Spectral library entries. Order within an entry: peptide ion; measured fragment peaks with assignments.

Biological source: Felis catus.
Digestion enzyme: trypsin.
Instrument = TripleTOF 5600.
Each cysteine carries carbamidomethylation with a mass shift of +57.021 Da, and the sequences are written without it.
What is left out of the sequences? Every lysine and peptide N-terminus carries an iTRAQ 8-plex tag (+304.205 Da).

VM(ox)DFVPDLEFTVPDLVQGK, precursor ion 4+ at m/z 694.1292
Peak: 213.0836, Intensity: 100
Peak: 912.4761, Intensity: 89 b_5
Peak: 404.2754, Intensity: 81 b_1
Peak: 666.3456, Intensity: 73 b_3
Peak: 813.4151, Intensity: 70 b_4
Peak: 326.1687, Intensity: 62
Peak: 508.3350, Intensity: 53 y_2
Peak: 636.4030, Intensity: 50 y_3
Peak: 666.3219, Intensity: 48
Peak: 602.3309, Intensity: 46
Peak: 455.2135, Intensity: 41 internal-PDLE
Peak: 666.3688, Intensity: 34
Peak: 508.3546, Intensity: 29
Peak: 619.3676, Intensity: 29 y_3-NH3
Peak: 451.3233, Intensity: 27 y_1
Peak: 219.1925, Intensity: 27
Peak: 305.2052, Intensity: 27
Peak: 1612.7933, Intensity: 26
Peak: 749.4260, Intensity: 25
Peak: 1061.6571, Intensity: 24
Peak: 185.0896, Intensity: 24
Peak: 376.2405, Intensity: 23
Peak: 721.4084, Intensity: 22
Peak: 508.3134, Intensity: 21
Peak: 145.1055, Intensity: 21
Peak: 451.3008, Intensity: 20
Peak: 201.1815, Intensity: 19
Peak: 551.3120, Intensity: 19 b_2
Peak: 326.1850, Intensity: 19
Peak: 813.3818, Intensity: 19
Peak: 1060.6305, Intensity: 18 y_7
Peak: 824.4063, Intensity: 18
Peak: 848.4767, Intensity: 18
Peak: 686.3156, Intensity: 17
Peak: 735.4713, Intensity: 16 y_4
Peak: 1060.5946, Intensity: 16
Peak: 1062.5621, Intensity: 16
Peak: 913.4995, Intensity: 16
Peak: 159.0960, Intensity: 15
Peak: 602.2819, Intensity: 15 internal-PDLEF
Peak: 618.4046, Intensity: 15
Peak: 231.1169, Intensity: 15
Peak: 619.3878, Intensity: 15
Peak: 221.1934, Intensity: 15
Peak: 685.3207, Intensity: 15
Peak: 785.4127, Intensity: 15
Peak: 848.5125, Intensity: 15
Peak: 749.3928, Intensity: 15
Peak: 912.5252, Intensity: 14
Peak: 884.4724, Intensity: 14
Peak: 1199.6119, Intensity: 14
Peak: 802.4041, Intensity: 13
Peak: 785.3787, Intensity: 13
Peak: 785.4308, Intensity: 13
Peak: 205.1864, Intensity: 13
Peak: 298.1842, Intensity: 13
Peak: 807.4312, Intensity: 13
Peak: 1124.5807, Intensity: 13 b_7
Peak: 201.1218, Intensity: 12
Peak: 1366.6948, Intensity: 12 b_9
Peak: 219.1304, Intensity: 12
Peak: 1063.5463, Intensity: 12
Peak: 362.1462, Intensity: 12
Peak: 834.4669, Intensity: 11
ID confidence: very high

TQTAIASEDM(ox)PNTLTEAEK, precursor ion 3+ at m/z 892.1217
Peak: 706.3953, Intensity: 100 b_4
Peak: 451.3128, Intensity: 64 y_1
Peak: 819.4927, Intensity: 52 b_5
Peak: 819.4595, Intensity: 41
Peak: 881.4699, Intensity: 41
Peak: 295.1390, Intensity: 40 internal-PNT-H2O
Peak: 881.4923, Intensity: 40 y_5
Peak: 651.4018, Intensity: 38 y_3
Peak: 212.1037, Intensity: 33 internal-PN
Peak: 313.1493, Intensity: 32 internal-PNT
Peak: 780.4343, Intensity: 30 y_4
Peak: 635.3579, Intensity: 29 b_3
Peak: 201.1829, Intensity: 26
Peak: 580.3639, Intensity: 25 y_2
Peak: 1306.6979, Intensity: 24 y_9
Peak: 219.1945, Intensity: 23
Peak: 1221.6134, Intensity: 22 b_9
Peak: 1368.6644, Intensity: 20 b_10
Peak: 534.3054, Intensity: 20 b_2
Peak: 388.2445, Intensity: 20
Peak: 651.3781, Intensity: 18
Peak: 977.5506, Intensity: 18 b_7
Peak: 221.1953, Intensity: 17
Peak: 332.1151, Intensity: 17
Peak: 1304.6425, Intensity: 16
Peak: 890.5056, Intensity: 15 b_6
Peak: 223.2008, Intensity: 14
Peak: 1368.7106, Intensity: 14
Peak: 139.0857, Intensity: 13
Peak: 203.1845, Intensity: 13
Peak: 1222.6340, Intensity: 13
Peak: 1221.6959, Intensity: 13
Peak: 881.5164, Intensity: 12
Peak: 635.3845, Intensity: 12
Peak: 1369.6475, Intensity: 12
Peak: 162.0924, Intensity: 12
Peak: 1305.6682, Intensity: 12
Peak: 1306.7347, Intensity: 12
Peak: 145.1107, Intensity: 11
Peak: 305.2083, Intensity: 11 tag ion
Peak: 1221.6603, Intensity: 11
Peak: 205.1873, Intensity: 11
Peak: 147.1087, Intensity: 11
Peak: 994.5715, Intensity: 11 y_6
Peak: 791.4580, Intensity: 11
Peak: 1221.5680, Intensity: 10
Peak: 688.3812, Intensity: 10 b_4-H2O
Peak: 184.1049, Intensity: 9 internal-PN-CO
Peak: 1095.6136, Intensity: 9 y_7
Peak: 617.3210, Intensity: 9
Peak: 406.2497, Intensity: 9
Peak: 959.5417, Intensity: 9 b_7-H2O
Peak: 707.4177, Intensity: 9
Peak: 1203.6161, Intensity: 9 b_9-H2O
Peak: 143.1074, Intensity: 9
Peak: 780.3867, Intensity: 9
Peak: 1287.7137, Intensity: 8
Peak: 406.2659, Intensity: 8 b_1
Peak: 580.3395, Intensity: 8
Peak: 678.4085, Intensity: 8 a_4
Peak: 617.3540, Intensity: 8 b_3-H2O
Peak: 442.1902, Intensity: 8
Peak: 562.3428, Intensity: 8 y_2-H2O
Peak: 820.5234, Intensity: 8
ID confidence: very high